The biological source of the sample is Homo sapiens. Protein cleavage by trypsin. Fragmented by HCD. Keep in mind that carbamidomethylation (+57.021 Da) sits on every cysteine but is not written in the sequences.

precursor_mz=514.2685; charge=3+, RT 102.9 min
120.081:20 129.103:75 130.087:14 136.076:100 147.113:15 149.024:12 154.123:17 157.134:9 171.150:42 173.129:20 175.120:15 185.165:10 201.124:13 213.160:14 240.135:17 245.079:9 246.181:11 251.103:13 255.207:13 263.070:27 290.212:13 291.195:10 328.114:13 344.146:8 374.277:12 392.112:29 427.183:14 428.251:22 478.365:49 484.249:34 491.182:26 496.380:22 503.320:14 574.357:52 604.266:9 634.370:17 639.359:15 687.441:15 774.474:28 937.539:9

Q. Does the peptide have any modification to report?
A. Yes, list oxidation on M1.

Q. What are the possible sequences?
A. M[Oxidation]DEVLYSIAEKVK
Match probability: 0.99

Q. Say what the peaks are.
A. 136.076 = imm. Y; 129.103 = y1-H2O; 574.357 = y5; 392.112 = b3; 774.474 = y7; 263.070 = b2; 491.182 = b4; 428.251 = int. AEKV; 173.129 = int. SI-CO; 687.441 = y6; 147.113 = y1; 213.160 = int. VL; 427.183 = b4-CH4SO; 503.320 = y4; 130.087 = y1-NH3; 328.114 = b3-CH4SO; 251.103 = int. YS; 201.124 = int. SI; 374.277 = y3; 246.181 = y2; 185.165 = int. VL-CO; 937.539 = y8; 604.266 = b5; 245.079 = int. DE; 344.146 = int. DEV